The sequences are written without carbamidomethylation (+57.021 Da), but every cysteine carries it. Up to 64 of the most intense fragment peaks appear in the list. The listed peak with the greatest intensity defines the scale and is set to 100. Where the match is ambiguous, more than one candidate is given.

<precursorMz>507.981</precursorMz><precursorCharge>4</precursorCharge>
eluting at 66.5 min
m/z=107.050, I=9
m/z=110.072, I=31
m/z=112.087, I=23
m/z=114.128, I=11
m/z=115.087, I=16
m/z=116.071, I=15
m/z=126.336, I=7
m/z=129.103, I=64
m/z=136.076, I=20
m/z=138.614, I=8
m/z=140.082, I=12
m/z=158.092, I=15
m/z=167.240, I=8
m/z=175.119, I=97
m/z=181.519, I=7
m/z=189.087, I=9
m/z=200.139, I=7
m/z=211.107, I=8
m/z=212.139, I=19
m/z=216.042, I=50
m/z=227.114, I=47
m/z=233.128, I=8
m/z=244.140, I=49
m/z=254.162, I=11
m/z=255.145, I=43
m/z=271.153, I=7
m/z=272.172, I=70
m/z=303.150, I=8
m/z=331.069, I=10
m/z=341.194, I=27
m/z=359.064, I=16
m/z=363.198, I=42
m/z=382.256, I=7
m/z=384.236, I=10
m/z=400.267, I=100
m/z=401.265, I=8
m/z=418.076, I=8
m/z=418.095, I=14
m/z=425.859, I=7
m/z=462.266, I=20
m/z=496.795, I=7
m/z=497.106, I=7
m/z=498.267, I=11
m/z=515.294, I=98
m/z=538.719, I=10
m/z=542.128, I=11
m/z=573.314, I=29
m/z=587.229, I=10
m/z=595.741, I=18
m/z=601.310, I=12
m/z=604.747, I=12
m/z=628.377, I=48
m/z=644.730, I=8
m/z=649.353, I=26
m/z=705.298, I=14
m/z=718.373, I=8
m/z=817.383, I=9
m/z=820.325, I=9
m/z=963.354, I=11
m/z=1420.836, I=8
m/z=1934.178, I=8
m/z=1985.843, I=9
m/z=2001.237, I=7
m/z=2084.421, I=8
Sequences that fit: {"INRQHS[Phospho]Y[Phospho]DNILDKPR": 0.99}
Modified residues: phosphorylation on S6 and phosphorylation on Y7
Elemental formula: C80H131N27O31P2
Monoisotopic mass: 2027.8980 Da
Share of listed intensity explained: 56%
Backbone bonds with an ion: 8 of 14
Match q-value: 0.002
Observed mass: 2027.895 Da
What each peak is: 175.12 = y1+; 272.17 = y2+; 400.27 = y3+; 515.29 = y4+; 628.38 = y5+; 384.24 = b3+; 649.35 = b5+; 644.73 = b9++; 158.09 = y1-NH3+; 254.16 = y2-H2O+; 255.15 = y2-NH3+; 382.26 = y3-H2O+; 498.27 = y4-NH3+; 211.11 = b2-NH3+; 718.37 = b6-H3PO4+; 538.72 = b8-H3PO4++; 595.74 = b9-H3PO4++; 200.14 = a2+; 271.15 = int. NR; 331.07 = int. Y[Phospho]D-CO; 359.06 = int. Y[Phospho]D; 110.07 = imm. H; 112.09 = imm. R-NH3; 136.08 = imm. Y; 216.04 = imm. Y(ph)

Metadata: The sample originates from Mus musculus. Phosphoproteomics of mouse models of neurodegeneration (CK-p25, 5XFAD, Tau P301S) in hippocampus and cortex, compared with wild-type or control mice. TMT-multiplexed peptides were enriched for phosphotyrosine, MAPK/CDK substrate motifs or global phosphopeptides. The sample: method: TMT labelled, phosphopeptide enrichment, LC-MS/MS; extract: phosphotyrosine enrichment. Proteins were subjected to digestion with trypsin. These are HCD spectra.